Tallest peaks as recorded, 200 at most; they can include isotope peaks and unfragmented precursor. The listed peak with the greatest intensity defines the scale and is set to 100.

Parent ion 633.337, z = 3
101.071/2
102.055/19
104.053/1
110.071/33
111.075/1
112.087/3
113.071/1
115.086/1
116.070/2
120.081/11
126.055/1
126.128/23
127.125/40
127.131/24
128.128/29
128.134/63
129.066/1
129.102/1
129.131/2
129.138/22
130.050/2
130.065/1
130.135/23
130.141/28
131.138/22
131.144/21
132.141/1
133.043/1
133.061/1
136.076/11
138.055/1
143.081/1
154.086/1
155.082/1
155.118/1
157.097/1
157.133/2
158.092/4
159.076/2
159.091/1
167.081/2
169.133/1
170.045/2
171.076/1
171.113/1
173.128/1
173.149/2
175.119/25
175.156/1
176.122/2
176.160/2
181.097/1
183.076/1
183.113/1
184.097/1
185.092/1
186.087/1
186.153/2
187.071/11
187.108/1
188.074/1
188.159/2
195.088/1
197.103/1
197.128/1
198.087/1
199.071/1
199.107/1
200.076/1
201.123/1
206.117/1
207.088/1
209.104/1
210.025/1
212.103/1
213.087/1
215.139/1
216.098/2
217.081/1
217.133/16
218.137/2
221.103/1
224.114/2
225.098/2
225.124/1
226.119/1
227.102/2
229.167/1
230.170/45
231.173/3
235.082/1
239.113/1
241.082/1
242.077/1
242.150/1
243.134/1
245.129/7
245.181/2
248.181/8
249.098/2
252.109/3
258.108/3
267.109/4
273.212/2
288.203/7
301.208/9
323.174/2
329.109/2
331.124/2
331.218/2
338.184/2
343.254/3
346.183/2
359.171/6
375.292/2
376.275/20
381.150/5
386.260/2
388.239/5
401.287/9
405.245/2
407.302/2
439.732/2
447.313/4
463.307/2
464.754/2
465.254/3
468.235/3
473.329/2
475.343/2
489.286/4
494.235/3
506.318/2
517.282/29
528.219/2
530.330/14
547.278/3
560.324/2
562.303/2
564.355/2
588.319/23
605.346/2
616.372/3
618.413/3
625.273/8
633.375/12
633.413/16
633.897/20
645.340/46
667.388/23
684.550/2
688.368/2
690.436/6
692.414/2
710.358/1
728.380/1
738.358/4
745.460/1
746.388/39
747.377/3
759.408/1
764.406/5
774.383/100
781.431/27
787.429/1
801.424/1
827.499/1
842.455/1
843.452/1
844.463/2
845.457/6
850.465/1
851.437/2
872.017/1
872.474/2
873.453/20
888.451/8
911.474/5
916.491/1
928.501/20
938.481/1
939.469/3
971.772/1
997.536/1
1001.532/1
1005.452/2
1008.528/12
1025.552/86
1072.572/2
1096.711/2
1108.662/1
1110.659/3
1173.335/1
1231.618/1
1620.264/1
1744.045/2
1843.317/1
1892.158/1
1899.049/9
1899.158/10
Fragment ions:
101.071	int AG-CO
102.055	imm. E
110.071	imm. H
111.075	imm. H isotope
112.087	imm. R-NH3
120.081	imm. F
126.128	reporter ion
127.125	reporter ion
127.131	reporter ion
128.128	reporter ion
128.134	reporter ion
129.066	int AG
129.131	reporter ion
129.138	reporter ion
130.135	reporter ion
130.141	reporter ion
131.138	reporter ion
131.144	reporter ion
132.141	reporter ion isotope
158.092	y1-NH3
159.076	int GE-CO
169.133	int VP-CO
175.119	y1
176.122	y1 isotope
187.071	int GE
188.074	int GE isotope
197.128	int VP
199.071	int SE-H2O
215.139	int EI-CO
217.081	int SE
217.133	int PF-CO
218.137	int PF-CO isotope
224.114	int NH-CO
225.124	int EI-H2O
230.170	intact tag
231.173	intact tag isotope
239.113	int HE-CO
243.134	int EI
245.129	int PF
249.098	int HE-H2O
252.109	int NH
258.108	int EAG
267.109	int HE
273.212	a1
288.203	y2
301.208	b1
359.171	int PFN
381.150	int NHE
388.239	b2
401.287	y3
464.754	y7^2+
489.286	a3
494.235	int NHEI
517.282	b3
528.219	int FNHE
530.330	y4
560.324	a4
588.319	b4
625.273	int PFNHE
645.340	b5
667.388	y5
738.358	int PFNHEI
746.388	a6
747.377	y13-NH3^2+
764.406	y6-NH3
774.383	b6
781.431	y6
845.457	a7
873.453	b7
911.474	y7-NH3
928.501	y7
1008.528	y8-NH3
1025.552	y8
1231.618	b10
Candidate sequences:
* [+229.1629]-ASEAGEVPFNHEILR	0.99
Elemental formula: C81[13C]4H133N22[15N]O26 | Calculated monoisotopic mass: 1896.9897 Da | Intensity explained: 78% | Species: Homo sapiens | Order not shown by the fragments: none

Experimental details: Origin (species): Homo sapiens. Enzyme: trypsin. Spectra from Q Exactive HF-X. The peak lists were processed by MaxQuant, which moves fragments of known charge to their 1+ m/z.